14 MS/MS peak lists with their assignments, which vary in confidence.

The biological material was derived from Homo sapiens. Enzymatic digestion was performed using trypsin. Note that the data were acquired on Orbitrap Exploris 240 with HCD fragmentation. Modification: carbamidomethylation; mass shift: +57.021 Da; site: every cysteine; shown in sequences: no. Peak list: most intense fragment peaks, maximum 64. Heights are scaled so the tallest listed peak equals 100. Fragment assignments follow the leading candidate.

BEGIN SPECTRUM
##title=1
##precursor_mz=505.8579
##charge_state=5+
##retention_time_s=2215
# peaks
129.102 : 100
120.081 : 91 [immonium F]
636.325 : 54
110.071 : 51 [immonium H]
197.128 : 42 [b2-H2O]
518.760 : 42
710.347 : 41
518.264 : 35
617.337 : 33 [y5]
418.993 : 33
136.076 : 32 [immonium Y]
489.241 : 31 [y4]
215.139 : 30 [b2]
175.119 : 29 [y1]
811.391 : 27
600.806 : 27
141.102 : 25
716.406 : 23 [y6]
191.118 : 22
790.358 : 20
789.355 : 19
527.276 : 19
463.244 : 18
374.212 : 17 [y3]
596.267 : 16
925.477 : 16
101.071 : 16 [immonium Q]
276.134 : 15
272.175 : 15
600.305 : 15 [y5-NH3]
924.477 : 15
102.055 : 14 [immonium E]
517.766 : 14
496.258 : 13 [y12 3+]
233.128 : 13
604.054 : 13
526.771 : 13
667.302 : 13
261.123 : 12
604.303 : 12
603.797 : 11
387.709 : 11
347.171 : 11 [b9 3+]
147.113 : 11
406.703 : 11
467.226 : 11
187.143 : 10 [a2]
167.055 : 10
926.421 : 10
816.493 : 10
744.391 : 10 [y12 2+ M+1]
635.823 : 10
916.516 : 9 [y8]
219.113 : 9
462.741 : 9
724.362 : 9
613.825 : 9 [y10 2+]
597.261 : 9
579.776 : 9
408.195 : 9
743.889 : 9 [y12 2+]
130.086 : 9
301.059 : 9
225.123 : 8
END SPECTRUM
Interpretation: LTAREAMEHPYFYTVVKDQAR (highly likely, 90%)

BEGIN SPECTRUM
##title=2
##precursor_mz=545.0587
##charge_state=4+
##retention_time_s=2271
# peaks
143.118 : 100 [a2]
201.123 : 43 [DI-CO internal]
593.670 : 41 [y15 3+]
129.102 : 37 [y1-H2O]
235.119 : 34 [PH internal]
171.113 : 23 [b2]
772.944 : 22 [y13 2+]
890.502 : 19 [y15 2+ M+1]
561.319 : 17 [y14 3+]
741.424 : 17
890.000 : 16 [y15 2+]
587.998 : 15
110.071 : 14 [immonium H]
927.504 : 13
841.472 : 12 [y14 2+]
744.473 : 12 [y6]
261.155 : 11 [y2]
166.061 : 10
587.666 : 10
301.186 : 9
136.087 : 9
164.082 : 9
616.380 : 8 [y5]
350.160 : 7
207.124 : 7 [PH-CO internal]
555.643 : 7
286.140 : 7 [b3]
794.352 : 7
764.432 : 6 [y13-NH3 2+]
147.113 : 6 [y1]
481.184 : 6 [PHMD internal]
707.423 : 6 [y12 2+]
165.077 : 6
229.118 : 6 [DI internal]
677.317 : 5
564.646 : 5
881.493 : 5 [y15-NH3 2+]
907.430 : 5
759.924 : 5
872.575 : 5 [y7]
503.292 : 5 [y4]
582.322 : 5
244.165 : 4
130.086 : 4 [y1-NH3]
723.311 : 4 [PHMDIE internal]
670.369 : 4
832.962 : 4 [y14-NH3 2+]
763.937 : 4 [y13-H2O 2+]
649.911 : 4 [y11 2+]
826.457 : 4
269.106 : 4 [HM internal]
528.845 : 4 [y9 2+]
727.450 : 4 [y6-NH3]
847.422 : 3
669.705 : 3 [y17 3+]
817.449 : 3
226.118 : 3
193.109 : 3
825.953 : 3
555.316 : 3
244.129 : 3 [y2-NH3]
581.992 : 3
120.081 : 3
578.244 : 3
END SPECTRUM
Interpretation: AVDIPHMDIEALKKLNKNK (almost certain, 99%)

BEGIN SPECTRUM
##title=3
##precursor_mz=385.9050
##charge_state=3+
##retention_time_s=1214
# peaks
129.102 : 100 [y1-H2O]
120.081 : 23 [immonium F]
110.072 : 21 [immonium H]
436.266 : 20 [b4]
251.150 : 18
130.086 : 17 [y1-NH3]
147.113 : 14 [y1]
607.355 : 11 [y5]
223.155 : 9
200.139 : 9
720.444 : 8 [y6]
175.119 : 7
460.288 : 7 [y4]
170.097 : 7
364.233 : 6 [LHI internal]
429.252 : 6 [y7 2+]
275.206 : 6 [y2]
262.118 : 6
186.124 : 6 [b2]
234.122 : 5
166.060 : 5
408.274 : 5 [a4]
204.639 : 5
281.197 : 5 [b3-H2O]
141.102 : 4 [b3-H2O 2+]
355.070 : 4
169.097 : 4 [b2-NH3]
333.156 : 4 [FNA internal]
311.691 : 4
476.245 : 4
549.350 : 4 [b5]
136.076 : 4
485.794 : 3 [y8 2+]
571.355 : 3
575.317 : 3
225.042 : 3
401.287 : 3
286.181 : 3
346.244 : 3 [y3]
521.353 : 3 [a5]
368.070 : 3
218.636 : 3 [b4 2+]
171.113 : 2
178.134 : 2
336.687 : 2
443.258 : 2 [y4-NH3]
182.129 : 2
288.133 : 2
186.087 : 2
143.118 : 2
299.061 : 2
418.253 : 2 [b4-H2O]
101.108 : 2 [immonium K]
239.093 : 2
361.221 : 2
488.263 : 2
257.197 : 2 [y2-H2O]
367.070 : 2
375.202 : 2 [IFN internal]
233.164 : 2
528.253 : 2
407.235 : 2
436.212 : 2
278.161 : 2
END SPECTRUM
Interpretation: GKLHIFNAKK (almost certain, 99%)

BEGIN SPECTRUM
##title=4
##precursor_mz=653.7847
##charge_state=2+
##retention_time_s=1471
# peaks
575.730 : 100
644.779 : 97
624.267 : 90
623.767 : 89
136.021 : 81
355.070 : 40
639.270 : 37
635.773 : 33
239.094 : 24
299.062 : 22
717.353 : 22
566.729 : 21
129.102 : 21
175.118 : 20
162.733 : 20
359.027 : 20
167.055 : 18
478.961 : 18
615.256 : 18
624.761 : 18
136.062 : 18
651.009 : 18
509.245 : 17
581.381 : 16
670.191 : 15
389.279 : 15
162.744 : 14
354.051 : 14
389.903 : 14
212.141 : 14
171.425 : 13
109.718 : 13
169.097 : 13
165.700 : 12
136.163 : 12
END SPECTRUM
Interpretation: unassigned

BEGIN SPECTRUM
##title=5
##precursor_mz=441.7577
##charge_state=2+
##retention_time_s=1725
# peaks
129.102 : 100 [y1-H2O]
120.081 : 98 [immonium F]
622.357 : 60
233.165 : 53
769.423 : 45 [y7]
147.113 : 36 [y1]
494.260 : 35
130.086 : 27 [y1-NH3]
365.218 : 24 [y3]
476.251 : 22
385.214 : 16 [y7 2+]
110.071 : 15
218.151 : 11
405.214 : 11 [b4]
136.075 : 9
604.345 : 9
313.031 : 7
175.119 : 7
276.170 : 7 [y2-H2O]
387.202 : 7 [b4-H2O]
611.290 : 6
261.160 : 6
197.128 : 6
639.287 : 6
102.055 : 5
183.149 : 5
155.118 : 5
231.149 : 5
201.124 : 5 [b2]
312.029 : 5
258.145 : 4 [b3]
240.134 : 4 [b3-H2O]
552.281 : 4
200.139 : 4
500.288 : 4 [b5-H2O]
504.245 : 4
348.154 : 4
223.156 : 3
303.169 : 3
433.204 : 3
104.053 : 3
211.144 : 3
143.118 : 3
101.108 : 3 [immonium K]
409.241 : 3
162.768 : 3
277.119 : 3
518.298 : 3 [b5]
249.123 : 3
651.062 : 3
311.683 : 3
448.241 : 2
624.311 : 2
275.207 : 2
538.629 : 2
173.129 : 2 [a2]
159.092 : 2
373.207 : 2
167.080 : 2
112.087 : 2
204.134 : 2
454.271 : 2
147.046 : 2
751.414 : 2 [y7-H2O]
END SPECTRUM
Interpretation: ISGFLAFK (more likely than not, 70%)

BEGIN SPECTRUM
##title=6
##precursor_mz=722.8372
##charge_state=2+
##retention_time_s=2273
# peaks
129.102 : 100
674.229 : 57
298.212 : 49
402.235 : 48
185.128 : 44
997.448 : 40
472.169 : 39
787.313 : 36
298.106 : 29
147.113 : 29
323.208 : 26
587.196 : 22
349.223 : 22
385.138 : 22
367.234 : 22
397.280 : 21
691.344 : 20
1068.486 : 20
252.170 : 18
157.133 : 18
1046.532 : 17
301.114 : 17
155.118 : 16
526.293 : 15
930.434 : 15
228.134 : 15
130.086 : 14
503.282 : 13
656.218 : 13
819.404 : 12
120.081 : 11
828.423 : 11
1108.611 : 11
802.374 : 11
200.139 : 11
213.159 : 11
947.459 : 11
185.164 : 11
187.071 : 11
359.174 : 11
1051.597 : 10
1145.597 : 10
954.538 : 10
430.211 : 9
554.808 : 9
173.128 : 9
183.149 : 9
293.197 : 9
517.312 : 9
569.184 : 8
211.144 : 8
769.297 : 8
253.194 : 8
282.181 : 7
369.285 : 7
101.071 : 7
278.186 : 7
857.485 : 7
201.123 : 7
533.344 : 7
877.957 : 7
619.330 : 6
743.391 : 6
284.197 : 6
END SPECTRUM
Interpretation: none found

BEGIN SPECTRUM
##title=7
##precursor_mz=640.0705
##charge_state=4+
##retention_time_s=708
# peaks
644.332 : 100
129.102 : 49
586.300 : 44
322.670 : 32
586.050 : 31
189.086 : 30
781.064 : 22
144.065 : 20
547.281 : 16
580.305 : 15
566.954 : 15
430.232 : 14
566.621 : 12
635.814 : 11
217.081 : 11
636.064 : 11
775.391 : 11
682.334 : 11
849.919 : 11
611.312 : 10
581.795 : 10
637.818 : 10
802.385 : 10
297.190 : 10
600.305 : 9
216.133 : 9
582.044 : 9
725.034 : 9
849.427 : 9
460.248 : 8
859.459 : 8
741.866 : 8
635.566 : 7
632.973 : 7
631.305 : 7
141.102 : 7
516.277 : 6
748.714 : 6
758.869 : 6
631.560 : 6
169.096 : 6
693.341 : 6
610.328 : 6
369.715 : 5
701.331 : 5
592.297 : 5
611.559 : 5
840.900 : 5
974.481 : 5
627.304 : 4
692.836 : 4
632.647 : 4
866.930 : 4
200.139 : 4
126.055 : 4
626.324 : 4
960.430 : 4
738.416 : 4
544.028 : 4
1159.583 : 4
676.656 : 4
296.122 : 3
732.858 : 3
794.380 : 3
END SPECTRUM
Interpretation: none found

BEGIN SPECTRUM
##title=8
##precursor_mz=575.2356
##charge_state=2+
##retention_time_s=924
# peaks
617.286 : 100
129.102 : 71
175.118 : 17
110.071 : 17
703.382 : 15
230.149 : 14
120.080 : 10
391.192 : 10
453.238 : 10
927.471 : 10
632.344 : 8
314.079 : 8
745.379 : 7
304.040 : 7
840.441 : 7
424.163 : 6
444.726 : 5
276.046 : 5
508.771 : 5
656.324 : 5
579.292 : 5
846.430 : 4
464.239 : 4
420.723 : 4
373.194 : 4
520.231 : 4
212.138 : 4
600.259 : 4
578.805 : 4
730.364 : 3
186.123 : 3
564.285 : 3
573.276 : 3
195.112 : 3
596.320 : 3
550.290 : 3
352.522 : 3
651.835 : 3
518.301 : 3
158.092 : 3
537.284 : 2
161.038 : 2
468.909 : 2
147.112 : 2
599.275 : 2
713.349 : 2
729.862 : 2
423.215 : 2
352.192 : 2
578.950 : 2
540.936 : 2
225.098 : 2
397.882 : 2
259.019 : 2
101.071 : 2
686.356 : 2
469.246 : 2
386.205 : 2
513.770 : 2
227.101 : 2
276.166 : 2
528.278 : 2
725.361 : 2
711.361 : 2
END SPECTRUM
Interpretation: no reliable match

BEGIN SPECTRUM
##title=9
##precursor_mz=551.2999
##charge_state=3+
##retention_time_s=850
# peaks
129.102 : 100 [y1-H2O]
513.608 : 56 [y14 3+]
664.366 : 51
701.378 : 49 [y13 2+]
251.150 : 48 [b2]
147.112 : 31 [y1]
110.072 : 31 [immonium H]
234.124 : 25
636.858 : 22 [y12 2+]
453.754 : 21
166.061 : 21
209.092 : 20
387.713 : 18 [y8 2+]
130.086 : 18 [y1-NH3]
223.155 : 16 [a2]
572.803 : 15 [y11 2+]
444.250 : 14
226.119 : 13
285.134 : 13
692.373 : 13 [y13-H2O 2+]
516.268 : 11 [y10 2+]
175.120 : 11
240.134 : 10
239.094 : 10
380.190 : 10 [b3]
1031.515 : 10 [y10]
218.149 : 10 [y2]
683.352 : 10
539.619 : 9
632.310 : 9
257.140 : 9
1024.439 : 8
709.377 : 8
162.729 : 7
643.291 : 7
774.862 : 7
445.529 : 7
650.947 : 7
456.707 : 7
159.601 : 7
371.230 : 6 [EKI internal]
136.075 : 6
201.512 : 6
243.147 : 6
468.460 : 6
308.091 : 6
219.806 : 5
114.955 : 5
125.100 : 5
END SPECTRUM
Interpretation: LHEKIQEARGQGSAK (almost certain, 98%)

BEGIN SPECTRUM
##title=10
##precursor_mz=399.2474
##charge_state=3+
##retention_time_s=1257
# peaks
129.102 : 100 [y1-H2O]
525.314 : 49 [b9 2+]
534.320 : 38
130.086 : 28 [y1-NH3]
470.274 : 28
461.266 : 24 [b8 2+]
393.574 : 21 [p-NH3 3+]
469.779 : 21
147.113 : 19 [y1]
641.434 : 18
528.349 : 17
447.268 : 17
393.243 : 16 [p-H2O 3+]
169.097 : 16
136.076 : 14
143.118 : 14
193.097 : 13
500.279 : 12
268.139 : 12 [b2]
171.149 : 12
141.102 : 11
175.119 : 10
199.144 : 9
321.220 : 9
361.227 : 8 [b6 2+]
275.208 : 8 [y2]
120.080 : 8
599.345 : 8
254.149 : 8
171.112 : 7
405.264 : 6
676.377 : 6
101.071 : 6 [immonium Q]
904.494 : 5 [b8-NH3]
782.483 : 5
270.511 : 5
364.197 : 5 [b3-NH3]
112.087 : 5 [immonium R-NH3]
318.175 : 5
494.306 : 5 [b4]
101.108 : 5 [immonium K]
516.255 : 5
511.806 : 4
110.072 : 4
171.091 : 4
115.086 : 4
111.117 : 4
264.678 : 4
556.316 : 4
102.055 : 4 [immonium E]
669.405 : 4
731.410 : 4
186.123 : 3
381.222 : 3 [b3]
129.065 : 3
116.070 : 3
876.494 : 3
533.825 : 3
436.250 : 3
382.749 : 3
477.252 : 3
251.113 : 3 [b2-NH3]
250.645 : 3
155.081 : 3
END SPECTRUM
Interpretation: (pyro)-QRLLARAEKK (highly likely, 90%)

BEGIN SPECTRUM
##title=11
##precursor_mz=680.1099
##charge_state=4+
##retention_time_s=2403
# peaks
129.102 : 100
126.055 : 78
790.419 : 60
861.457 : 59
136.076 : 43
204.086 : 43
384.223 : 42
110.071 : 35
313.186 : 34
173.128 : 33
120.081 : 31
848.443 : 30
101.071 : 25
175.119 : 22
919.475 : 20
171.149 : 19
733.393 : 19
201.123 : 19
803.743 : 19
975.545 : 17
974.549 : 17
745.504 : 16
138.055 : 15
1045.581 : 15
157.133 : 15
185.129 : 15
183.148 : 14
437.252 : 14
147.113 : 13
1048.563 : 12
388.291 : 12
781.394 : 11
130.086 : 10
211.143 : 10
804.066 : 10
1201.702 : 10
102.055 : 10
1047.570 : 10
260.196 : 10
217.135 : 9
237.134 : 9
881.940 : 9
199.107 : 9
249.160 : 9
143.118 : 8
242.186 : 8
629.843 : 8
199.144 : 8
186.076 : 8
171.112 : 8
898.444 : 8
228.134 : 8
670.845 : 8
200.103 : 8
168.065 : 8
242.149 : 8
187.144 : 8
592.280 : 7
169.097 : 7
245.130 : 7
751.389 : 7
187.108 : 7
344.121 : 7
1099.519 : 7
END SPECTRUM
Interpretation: unidentified

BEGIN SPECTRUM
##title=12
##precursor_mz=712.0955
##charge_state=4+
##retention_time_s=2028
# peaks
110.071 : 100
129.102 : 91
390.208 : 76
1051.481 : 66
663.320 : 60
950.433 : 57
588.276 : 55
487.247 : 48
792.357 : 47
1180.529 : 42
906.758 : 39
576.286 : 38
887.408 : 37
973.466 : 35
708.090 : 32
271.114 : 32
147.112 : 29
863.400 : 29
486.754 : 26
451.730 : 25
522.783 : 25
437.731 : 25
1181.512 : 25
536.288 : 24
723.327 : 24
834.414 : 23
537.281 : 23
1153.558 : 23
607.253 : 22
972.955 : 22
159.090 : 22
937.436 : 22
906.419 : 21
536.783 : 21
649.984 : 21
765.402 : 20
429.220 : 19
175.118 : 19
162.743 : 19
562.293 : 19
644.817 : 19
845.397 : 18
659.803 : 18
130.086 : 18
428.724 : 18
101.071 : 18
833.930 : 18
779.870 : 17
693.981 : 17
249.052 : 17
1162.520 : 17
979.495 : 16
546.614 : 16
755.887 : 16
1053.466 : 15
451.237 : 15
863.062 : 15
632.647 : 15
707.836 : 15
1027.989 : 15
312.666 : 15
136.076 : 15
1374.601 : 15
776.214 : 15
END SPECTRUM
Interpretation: unidentified

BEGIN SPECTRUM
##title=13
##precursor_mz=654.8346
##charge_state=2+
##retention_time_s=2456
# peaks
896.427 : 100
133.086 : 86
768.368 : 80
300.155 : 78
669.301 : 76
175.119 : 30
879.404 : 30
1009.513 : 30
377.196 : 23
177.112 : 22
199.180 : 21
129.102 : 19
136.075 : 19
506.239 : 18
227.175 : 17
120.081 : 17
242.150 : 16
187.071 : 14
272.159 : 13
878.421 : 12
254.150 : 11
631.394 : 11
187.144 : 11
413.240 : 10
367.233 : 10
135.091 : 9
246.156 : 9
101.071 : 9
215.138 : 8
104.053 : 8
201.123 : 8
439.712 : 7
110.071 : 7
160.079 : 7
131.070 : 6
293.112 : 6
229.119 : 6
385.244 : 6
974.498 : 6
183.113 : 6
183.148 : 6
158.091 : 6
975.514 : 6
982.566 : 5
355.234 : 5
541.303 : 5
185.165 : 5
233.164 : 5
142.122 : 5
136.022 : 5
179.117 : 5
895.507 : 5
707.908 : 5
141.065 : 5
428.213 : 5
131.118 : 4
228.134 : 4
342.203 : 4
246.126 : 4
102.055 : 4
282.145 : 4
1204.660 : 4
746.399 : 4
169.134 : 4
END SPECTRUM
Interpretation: no peptide assigned

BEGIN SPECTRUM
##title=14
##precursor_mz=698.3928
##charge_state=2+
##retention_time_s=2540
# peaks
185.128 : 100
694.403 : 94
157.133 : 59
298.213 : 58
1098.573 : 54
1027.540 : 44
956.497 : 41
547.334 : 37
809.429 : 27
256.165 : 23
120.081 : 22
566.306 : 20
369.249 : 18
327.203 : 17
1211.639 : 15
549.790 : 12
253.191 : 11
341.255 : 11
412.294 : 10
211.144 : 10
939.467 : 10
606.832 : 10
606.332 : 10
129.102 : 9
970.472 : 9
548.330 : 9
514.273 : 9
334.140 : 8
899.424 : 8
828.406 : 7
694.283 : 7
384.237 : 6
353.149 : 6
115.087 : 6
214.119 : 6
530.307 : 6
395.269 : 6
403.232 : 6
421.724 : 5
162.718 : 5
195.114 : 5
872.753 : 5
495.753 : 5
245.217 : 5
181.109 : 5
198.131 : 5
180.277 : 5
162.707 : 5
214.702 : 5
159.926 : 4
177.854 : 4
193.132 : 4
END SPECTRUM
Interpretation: no confident match